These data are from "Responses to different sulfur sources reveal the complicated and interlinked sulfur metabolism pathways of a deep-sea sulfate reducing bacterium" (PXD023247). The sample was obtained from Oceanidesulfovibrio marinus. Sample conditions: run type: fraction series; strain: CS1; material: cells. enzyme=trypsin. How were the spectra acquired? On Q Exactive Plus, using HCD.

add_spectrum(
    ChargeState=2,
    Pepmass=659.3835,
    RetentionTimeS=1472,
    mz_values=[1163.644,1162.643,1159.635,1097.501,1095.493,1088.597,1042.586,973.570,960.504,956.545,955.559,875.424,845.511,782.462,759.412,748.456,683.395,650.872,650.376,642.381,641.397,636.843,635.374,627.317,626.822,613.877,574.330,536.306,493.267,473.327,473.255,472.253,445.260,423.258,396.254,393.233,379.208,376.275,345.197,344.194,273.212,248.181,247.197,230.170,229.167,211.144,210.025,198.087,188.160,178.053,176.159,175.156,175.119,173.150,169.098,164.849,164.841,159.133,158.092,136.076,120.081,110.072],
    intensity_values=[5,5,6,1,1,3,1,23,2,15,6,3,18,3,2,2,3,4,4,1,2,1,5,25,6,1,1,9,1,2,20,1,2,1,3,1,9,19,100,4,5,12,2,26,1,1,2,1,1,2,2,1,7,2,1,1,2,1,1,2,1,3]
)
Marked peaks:
211.144  int. PL
230.170  whole tag
345.197  b1+
376.275  y1+
423.258  y5++
445.260  a2+
473.255  b2+
536.306  y2+
635.374  y3+
650.376  precursor-H2O++
650.872  precursor-NH3++
683.395  b4+
748.456  y4+
782.462  b5+
845.511  y5+
956.545  y6-NH3+
973.570  y6+
Putative peptide: (tmt)-N(deam)QPLVC(cam)K(tmt) (confidence 99%)
Molecular formula: C52[13C]8H102N12[15N]2O16S
Error: -0.3 ppm
Explained intensity: 64%
Cleavages seen: 6 of 6
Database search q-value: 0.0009
From protein: Transcriptional regulator (DQK91_08620, A0A6P1ZL39)
Organism: Oceanidesulfovibrio marinus